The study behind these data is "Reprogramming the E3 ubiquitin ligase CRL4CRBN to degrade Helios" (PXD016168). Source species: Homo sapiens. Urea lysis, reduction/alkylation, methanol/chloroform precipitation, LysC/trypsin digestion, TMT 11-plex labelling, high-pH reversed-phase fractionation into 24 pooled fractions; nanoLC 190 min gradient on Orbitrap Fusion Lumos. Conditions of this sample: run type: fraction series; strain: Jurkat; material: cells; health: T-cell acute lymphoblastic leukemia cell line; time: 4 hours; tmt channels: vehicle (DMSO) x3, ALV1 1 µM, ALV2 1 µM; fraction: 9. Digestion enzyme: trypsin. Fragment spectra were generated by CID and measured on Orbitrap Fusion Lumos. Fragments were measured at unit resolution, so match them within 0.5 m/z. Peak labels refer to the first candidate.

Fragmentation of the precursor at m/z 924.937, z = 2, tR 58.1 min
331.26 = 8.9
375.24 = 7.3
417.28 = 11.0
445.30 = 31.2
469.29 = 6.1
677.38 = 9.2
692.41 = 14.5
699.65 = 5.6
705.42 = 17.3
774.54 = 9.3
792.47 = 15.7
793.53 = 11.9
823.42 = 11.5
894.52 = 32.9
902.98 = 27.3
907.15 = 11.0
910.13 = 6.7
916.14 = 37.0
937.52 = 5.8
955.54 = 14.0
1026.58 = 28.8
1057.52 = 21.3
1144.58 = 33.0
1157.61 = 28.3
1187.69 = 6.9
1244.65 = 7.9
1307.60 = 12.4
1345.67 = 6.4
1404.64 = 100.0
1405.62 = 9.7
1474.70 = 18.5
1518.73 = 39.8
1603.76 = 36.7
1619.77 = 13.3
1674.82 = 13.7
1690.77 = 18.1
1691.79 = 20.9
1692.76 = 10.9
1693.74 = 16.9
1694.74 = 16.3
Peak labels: 375.24 is y3 +EAR | 692.41 is y6 +STE | 823.42 is y7 +M | 894.52 is y8 +A | 1057.52 is y9 +Y | 1144.58 is y10 +S | 1307.60 is y11 +Y | 1404.64 is y12 +P | 1518.73 is y13 +N | 331.26 is b1 +(+229.16)-T | 445.30 is b2 +N | 705.42 is b4 +PY | 792.47 is b5 +S | 955.54 is b6 +Y | 1026.58 is b7 +A | 1157.61 is b8 +M | 1244.65 is b9 +S | 1345.67 is b10 +T | 1474.70 is b11 +E | 1603.76 is b12 +E | 1674.82 is b13 +A | 774.54 is b5-H2O | 937.52 is b6-H2O | 417.28 is a2 | 677.38 is a4 | 916.14 is prec-H2O++ | 1405.62 is y12 isotope
Proposed peptides:
* (+229.16)-TNPYSYAMSTEEAR, very strong, 99%
Molecular formula: C76[13C]4H122N19[15N]O28S
Calculated monoisotopic mass: 1847.8563 Da
Bonds covered: 13 of 13
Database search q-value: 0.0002
Source protein: Baculoviral IAP repeat-containing protein 2 (BIRC2, Q13490)
Location: 174-187